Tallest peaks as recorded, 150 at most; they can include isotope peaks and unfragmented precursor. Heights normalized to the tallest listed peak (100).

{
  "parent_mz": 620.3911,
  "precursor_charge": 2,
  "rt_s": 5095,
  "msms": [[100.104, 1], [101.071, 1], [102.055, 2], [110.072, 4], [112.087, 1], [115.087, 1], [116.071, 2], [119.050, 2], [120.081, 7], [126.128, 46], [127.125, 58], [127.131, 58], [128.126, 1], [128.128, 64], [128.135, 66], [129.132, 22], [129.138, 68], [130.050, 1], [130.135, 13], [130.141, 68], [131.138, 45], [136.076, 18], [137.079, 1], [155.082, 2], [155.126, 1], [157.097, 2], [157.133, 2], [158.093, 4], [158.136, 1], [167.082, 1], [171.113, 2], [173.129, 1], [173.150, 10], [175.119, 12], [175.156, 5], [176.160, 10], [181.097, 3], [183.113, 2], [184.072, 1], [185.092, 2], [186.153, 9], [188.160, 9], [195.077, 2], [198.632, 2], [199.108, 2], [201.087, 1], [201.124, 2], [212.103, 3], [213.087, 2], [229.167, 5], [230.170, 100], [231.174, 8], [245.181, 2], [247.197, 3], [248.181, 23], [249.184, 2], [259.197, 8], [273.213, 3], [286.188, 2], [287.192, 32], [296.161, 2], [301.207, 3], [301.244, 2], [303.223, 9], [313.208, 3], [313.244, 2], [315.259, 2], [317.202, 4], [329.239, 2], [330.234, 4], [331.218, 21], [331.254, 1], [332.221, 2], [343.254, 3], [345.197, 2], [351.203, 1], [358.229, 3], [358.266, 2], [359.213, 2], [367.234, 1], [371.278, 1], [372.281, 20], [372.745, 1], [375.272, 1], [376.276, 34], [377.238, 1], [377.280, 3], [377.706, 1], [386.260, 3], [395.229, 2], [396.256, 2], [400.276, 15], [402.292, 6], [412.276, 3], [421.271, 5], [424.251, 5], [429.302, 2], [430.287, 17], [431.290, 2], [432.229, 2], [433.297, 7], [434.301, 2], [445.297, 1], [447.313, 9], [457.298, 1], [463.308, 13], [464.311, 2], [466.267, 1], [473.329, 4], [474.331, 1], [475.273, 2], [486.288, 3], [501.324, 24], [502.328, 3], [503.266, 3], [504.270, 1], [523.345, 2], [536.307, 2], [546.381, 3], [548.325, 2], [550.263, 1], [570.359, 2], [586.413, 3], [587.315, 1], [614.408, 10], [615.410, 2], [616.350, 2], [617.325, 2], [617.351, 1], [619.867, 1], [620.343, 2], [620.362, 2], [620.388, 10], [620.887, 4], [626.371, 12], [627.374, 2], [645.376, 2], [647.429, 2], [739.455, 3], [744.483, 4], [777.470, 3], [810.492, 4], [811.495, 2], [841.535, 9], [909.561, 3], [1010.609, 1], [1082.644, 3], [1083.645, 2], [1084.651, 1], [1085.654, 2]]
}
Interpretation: (+229.16)-TVAIYSK(+229.16) - very high, 99%
PTMs: a TMT 6/10/11-plex tag on the N-terminus and a TMT 6/10/11-plex tag on K7
Chemical formula: C52[13C]8H100N10[15N]2O15
Bond coverage: 6 of 6
Source protein: Pyruvate carboxylase (PYC1, R1DFR1)
Location: 102-108
Measured neutral mass: 1238.768 Da
Order not shown by the fragments: none
Peak assignments: 230.170 is tag ion, 129.138 is reporter ion, 130.141 is reporter ion, 128.135 is reporter ion, 128.128 is reporter ion, 127.131 is reporter ion, 127.125 is reporter ion, 126.128 is reporter ion, 131.138 is reporter ion, 376.276 is y1, 501.324 is b3, 129.132 is reporter ion, 331.218 is b1, 136.076 is imm(Y), 430.287 is b2, 463.308 is y2, 130.135 is reporter ion, 626.371 is y3, 614.408 is b4, 620.388 is precursor++, 303.223 is a1, 231.174 is tag ion isotope, 402.292 is a2, 810.492 is y5, 473.329 is a3, 620.887 is precursor++ isotope, 412.276 is b2-H2O, 739.455 is y4, 586.413 is a4, 502.328 is b3 isotope, 377.280 is y1 isotope, 909.561 is y6, 777.470 is b5, 431.290 is b2 isotope, 627.374 is y3 isotope, 615.410 is b4 isotope, 358.266 is y1-H2O, 332.221 is b1 isotope, 464.311 is y2 isotope, 811.495 is y5 isotope, 128.126 is reporter ion, 445.297 is y2-H2O, 137.079 is imm(Y) isotope, 474.331 is a3 isotope

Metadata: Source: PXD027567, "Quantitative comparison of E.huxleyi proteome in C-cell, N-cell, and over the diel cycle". The sample was prepared from Emiliania huxleyi. Quantitative TMT proteomics of whole-cell Emiliania huxleyi proteome over a 24 hour light/dark cycle, and comparing calcifying C-cells with non-calcifying N-cells. The design samples time points across the diel cycle. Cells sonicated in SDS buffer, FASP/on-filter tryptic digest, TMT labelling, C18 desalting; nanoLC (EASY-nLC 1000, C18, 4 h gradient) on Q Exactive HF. Enzyme used for proteolysis: trypsin. Instrument = Q Exactive HF; fragmentation = HCD.